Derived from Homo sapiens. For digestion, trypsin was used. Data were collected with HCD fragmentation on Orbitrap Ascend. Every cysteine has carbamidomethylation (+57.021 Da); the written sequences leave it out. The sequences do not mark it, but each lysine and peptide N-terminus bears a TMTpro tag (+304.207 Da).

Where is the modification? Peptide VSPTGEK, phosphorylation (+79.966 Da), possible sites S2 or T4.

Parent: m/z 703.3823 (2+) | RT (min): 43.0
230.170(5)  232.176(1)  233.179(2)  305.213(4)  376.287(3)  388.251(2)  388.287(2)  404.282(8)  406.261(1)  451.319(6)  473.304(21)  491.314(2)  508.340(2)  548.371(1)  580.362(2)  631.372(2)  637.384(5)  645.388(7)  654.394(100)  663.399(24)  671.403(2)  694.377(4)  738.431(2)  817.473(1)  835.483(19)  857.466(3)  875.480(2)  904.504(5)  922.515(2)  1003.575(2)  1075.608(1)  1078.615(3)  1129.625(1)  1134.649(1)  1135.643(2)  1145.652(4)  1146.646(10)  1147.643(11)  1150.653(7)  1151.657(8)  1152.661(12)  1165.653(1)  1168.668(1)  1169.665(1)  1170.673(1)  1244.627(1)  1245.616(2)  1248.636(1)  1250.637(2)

On the basis of y4 at 738.431 and y5 at 835.483, the site that fits is S2, not T4. The site turns out to be S2: VS(+79.97)PTGEK.

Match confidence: 0.99
Peak annotations: 305.21 is tag ion | 376.29 is a1 | 404.28 is b1 | 451.32 is y1 | 473.30 is b2-H3PO4 | 580.36 is y2 | 637.38 is y3 | 654.39 is parent-H3PO4^2 | 671.40 is b4-H3PO4 | 694.38 is parent-H2O^2 | 738.43 is y4 | 817.47 is y5-H2O | 835.48 is y5 | 857.47 is b6-H3PO4 | 904.50 is y6-H3PO4